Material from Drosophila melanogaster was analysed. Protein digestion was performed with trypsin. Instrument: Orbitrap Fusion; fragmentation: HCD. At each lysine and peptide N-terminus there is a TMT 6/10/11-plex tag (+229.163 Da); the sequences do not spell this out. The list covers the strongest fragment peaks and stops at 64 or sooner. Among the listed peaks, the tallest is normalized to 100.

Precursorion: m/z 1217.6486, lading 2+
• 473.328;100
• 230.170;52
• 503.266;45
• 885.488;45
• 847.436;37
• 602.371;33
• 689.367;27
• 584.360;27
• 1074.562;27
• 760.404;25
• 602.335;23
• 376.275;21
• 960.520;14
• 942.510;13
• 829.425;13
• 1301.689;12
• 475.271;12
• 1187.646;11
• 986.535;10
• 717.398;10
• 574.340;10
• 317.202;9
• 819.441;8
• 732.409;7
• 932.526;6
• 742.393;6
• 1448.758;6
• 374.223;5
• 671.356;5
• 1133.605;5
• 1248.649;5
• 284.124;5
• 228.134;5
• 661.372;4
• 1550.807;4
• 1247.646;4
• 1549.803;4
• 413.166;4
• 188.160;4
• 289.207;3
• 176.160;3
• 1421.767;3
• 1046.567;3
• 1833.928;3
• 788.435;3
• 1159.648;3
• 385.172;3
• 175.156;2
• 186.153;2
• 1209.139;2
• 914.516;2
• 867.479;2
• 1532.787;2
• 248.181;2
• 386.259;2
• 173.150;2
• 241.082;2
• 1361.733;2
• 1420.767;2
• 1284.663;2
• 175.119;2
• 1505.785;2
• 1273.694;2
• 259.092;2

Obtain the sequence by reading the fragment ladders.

Precursor m/z = 1217.6486, charge = 2+, neutral mass = 2433.283 Da.

y ladder, read from the C-terminal end, beginning with water plus a proton (19.018):
y1 376.275: +357.257 = K(+229.16)
y2 473.328: +97.053 = P
y3 602.371: +129.043 = E
y4 717.398: +115.027 = D
y5 788.435: +71.037 = A
y6 885.488: +97.053 = P
y7 986.535: +101.047 = T
y8 1133.605: +147.070 = F
y9 1247.646: +114.041 = N
Delta (MH+ - last y): 1186.64 = an unresolved gap

Stepping through the b ions from the N-terminus, beginning from a proton (1.007):
b1 317.202: +316.195 = S with the terminal +229.16
b2 374.223: +57.021 = G
b3 503.266: +129.043 = E
b4 602.335: +99.069 = V
b5 689.367: +87.032 = S
b6 760.404: +71.037 = A
b7 847.436: +87.032 = S
b8 960.520: +113.084 = L/I
b9 1074.562: +114.042 = N
b10 1187.646: +113.084 = L/I
b11 1301.689: +114.043 = N
b12 1448.758: +147.069 = F
b13 1549.803: +101.045 = T

Match = SGEVSASINLNFTPADEPK, mass (calc.) = 2433.279 Da. Caveat: nothing in these steps tells L from I.

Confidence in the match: 99%
Assignments: 228.134 internal IN, 230.170 cleaved tag, 284.124 internal PAD, 289.207 a1, 317.202 b1, 374.223 b2, 376.275 y1, 385.172 internal TPAD, 413.166 internal PADE, 473.328 y2, 475.271 a3, 503.266 b3, 574.340 a4, 584.360 y3-H2O, 602.335 b4, 602.371 y3, 661.372 a5, 671.356 b5-H2O, 689.367 b5, 717.398 y4, 732.409 a6, 742.393 b6-H2O, 760.404 b6, 788.435 y5, 819.441 a7, 829.425 b7-H2O, 847.436 b7, 867.479 y6-H2O, 885.488 y6, 932.526 a8, 942.510 b8-H2O, 960.520 b8, 986.535 y7, 1046.567 a9, 1074.562 b9, 1133.605 y8, 1159.648 a10, 1187.646 b10, 1209.139 precursor-NH3++, 1247.646 y9, 1248.649 y9 M+1, 1273.694 a11, 1284.663 b11-NH3, 1301.689 b11, 1420.767 a12, 1421.767 a12 M+1, 1448.758 b12, 1532.787 b13-NH3, 1549.803 b13, 1550.807 b13 M+1